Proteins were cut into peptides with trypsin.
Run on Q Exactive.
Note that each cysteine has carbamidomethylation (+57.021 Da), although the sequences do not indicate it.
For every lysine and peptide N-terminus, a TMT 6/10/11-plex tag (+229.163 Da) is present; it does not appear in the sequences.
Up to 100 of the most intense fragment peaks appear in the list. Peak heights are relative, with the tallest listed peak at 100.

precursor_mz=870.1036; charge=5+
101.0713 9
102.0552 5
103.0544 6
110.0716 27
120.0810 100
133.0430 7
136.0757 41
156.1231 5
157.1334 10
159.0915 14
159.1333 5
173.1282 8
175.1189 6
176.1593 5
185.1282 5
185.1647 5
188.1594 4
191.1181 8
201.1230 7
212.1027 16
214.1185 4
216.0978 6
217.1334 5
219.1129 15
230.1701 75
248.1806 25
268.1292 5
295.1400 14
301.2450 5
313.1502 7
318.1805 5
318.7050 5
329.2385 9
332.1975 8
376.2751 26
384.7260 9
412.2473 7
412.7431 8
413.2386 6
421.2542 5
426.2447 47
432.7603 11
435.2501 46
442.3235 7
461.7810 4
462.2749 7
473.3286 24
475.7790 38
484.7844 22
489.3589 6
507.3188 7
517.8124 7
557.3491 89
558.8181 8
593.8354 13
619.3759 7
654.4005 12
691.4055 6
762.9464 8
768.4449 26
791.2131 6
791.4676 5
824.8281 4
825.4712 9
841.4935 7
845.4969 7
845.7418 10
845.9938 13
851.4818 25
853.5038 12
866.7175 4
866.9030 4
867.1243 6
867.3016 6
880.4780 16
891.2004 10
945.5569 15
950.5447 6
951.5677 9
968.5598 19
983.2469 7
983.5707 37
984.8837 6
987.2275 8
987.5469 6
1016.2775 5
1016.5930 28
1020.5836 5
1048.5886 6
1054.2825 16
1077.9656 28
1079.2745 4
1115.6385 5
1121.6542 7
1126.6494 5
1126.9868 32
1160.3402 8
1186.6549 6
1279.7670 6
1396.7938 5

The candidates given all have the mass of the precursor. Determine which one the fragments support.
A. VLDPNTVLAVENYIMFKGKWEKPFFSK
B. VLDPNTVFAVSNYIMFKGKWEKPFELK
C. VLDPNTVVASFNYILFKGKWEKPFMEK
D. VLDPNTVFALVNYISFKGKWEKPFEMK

It's D: VLDPNTVFALVNYISFKGKWEKPFEMK. b and y ion matches: 9 for A, 13 for B, 10 for C and 21 for D.

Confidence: firm
Assigned peaks:
376.2751,y1
507.3188,y2
880.4780,y5
619.3759,y6++
1279.7670,y13++
853.5038,y13+++
891.2004,y14+++
945.5569,y15+++
983.5707,y16+++
1016.5930,y17+++
1054.2825,y18+++
1077.9656,y19+++
1126.9868,y20+++
329.2385,b1
442.3235,b2
557.3491,b3
654.4005,b4
768.4449,b5
968.5598,b7
1115.6385,b8
1186.6549,b9
851.4818,b6-H2O
950.5447,b7-H2O
301.2450,a1
157.1334,internal-AL-CO
173.1282,internal-TV-CO
185.1282,internal-AL
191.1181,internal-FA-CO
201.1230,internal-TV
212.1027,internal-PN
214.1185,internal-VN
216.0978,internal-NT
219.1129,internal-FA
295.1400,internal-PNT-H2O
313.1502,internal-PNT
318.1805,internal-VFA
332.1975,internal-FAL
102.0552,immonium E
120.0810,immonium F
136.0757,immonium Y
159.0915,immonium W
230.1701,tag ion